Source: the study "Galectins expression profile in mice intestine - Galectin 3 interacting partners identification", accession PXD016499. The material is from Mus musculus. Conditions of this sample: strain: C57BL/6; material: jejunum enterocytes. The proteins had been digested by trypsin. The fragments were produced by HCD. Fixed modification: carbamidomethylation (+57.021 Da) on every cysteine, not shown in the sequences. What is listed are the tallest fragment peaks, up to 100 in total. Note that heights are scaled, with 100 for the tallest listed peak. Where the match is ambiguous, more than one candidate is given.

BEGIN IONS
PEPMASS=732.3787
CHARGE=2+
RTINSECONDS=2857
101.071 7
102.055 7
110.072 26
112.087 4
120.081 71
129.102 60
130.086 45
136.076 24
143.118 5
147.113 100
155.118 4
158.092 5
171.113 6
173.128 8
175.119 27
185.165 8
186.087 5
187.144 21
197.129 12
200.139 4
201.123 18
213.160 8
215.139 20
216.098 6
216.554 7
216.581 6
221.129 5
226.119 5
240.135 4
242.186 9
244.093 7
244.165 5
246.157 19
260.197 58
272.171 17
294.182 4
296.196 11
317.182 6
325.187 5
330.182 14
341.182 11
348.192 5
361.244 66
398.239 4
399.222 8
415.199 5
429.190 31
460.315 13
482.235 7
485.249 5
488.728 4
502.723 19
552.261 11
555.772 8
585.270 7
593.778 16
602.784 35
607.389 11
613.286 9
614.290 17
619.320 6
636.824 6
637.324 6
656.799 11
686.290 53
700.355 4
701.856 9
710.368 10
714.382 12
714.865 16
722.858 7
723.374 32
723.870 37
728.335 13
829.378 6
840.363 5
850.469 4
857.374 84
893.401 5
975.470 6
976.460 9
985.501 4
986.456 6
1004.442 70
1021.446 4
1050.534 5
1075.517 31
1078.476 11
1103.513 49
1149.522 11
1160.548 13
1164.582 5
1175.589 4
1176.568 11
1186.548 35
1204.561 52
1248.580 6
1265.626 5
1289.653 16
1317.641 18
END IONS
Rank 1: [Acetyl]-RTNAENEFVTIK - low
Peak identities: 147.113 is y1 | 260.197 is y2 | 361.244 is y3 | 460.315 is y4 | 607.389 is y5 | 850.469 is y7 | 1050.534 is y9 | 1164.582 is y10 | 1265.626 is y11 | 485.249 is b4 | 614.290 is b5 | 728.335 is b6 | 857.374 is b7 | 429.190 is b7++ | 1004.442 is b8 | 502.723 is b8++ | 1103.513 is b9 | 552.261 is b9++ | 1204.561 is b10 | 602.784 is b10++ | 1317.641 is b11 | 129.102 is y1-H2O | 130.086 is y1-NH3 | 242.186 is y2-H2O | 1186.548 is b10-H2O | 593.778 is b10-H2O++ | 272.171 is a2 | 829.378 is a7 | 1075.517 is a9 | 1176.568 is a10 | 1289.653 is a11 | 723.374 is precursor-H2O++ | 723.870 is precursor-NH3++ | 158.092 is internal NA-CO | 173.128 is internal VT-CO | 186.087 is internal NA | 187.144 is internal TI-CO | 197.129 is internal TI-H2O | 201.123 is internal VT | 215.139 is internal TI | 216.098 is internal TN | 244.093 is internal EN | 330.182 is internal FVT-H2O | 348.192 is internal FVT | 102.055 is imm E | 112.087 is imm R-NH3 | 120.081 is imm F